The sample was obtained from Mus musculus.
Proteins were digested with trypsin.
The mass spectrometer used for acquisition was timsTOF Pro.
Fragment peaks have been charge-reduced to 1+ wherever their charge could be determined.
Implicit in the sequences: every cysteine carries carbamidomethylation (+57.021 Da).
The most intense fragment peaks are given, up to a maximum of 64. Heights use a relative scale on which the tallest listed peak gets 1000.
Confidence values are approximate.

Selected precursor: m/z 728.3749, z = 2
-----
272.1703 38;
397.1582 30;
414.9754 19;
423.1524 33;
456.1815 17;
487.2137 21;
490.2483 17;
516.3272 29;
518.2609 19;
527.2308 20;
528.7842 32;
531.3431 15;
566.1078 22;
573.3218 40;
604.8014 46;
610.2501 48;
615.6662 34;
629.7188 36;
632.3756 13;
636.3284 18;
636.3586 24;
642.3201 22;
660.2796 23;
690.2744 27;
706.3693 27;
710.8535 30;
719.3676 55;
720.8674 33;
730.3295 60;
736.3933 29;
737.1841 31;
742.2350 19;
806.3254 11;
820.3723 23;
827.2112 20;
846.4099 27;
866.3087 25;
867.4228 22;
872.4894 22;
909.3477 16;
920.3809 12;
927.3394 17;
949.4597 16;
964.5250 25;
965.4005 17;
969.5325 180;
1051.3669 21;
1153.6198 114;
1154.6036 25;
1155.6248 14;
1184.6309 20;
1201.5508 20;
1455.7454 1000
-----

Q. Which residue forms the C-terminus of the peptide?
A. It is arginine (R).

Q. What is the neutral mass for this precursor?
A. Computed: 1454.735 Da. Method: (m/z − 1.00728) × 2.

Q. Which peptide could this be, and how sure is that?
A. SQSPSPHVQHVPR
P(correct): 0.99

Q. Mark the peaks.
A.
ion	m/z
y(2)	272.1703
y(5)	636.3586
y(7)	872.4894
y(8)	969.5325
y(9)++	528.7842
y(10)	1153.6198
b(5)	487.2137
precursor-H2O++	719.3676
precursor	1455.7454

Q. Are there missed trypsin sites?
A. It has none.

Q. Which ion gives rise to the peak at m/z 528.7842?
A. At m/z 528.7842 the ion is y(9)++, which denotes the last 9 residues (SPHVQHVPR), charge 2+.

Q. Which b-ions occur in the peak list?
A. b5.